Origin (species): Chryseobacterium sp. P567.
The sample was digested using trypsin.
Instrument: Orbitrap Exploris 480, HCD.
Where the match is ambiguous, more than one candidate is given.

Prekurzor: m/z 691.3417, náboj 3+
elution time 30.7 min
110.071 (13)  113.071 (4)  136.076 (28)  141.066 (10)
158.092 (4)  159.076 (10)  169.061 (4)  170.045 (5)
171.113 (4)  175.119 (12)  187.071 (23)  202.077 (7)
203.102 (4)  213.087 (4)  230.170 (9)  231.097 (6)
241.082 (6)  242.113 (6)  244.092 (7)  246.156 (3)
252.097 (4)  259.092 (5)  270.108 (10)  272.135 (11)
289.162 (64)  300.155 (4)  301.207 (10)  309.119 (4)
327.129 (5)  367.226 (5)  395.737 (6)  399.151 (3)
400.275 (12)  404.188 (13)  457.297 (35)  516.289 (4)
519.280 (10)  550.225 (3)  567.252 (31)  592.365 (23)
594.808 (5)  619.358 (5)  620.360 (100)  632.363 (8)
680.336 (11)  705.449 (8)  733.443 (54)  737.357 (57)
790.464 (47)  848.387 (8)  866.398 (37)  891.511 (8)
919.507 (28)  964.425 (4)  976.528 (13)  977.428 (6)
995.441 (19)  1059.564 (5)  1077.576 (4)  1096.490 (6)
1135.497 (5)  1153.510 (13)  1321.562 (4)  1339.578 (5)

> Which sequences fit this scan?
[+229.1629]-AVGYLGEGTEEGLYDNR
Confidence in the match: 99%

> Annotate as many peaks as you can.
620.36 b4 | 289.16 y2 | 737.36 y6 | 733.44 b5 | 790.46 b6 | 866.40 y7 | 457.30 b3 | 567.25 y4 | 919.51 b7 | 136.08 immonium Y | 187.07 internal GE | 592.37 a4 | 995.44 y8 | 976.53 b8 | 404.19 y3 | 1153.51 y10 | 400.28 b2 | 175.12 y1 | 680.34 y5 | 272.14 y2-17 | 301.21 b1 | 141.07 internal GT-18 | 159.08 internal GT | 230.17 intact tag | 891.51 a7 | 848.39 y7-18 | 705.45 a5 | 244.09 internal GEG | 231.10 internal TE | 977.43 y8-18 | 1096.49 y9 | 241.08 internal EE-18 | 1059.56 b9-18 | 1135.50 y10-18 | 1339.58 y12 | 259.09 internal EE | 203.10 internal TE-28 | 169.06 internal GE-18 | 1077.58 b9 | 213.09 internal TE-18 | 300.16 internal LGE | 1321.56 y12-18 | 171.11 internal LG | 158.09 y1-17 | 550.23 y4-17

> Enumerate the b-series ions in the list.
b1, b2, b3, b4, b5, b6, b7, b8 and b9.

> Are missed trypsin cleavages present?
It has none.